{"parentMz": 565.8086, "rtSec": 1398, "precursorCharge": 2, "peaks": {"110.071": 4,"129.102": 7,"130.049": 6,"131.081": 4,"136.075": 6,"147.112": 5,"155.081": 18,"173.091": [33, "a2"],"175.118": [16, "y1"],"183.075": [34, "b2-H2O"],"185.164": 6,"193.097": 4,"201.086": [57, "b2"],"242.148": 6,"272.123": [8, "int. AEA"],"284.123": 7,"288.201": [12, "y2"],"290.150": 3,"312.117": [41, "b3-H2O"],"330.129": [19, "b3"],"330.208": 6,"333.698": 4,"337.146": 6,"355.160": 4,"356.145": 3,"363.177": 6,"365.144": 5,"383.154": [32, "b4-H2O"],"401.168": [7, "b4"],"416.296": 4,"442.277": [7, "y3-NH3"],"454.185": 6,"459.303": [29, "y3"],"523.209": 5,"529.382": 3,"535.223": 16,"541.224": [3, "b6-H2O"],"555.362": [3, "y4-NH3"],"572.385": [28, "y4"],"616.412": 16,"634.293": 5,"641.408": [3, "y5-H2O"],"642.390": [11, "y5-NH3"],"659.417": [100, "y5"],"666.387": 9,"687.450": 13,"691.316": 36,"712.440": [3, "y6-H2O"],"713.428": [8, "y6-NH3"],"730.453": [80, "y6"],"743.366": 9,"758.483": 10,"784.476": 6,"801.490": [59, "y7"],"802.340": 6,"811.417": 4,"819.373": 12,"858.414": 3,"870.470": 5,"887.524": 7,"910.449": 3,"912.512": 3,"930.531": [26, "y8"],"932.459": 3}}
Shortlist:
* EAEAASIK(+43.01)IR	90%
Mods: carbamylation on K8
Chemical formula: C47H83N15O17
Mass error: -5.7 ppm
Intensity explained: 68%
Taxon: Homo sapiens
Order not fixed by the main ion series: E1-A2

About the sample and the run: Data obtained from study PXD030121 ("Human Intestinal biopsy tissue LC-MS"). The origin of the sample is Homo sapiens. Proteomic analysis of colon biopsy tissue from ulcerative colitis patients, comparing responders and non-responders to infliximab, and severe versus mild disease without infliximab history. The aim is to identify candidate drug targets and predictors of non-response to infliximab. The sample: material: colon biopsy tissue; clinical group: severe ulcerative colitis; treatment: none (no infliximab history). The enzyme used for digestion was trypsin. The spectra come from Orbitrap Exploris 480, and fragmentation was by HCD.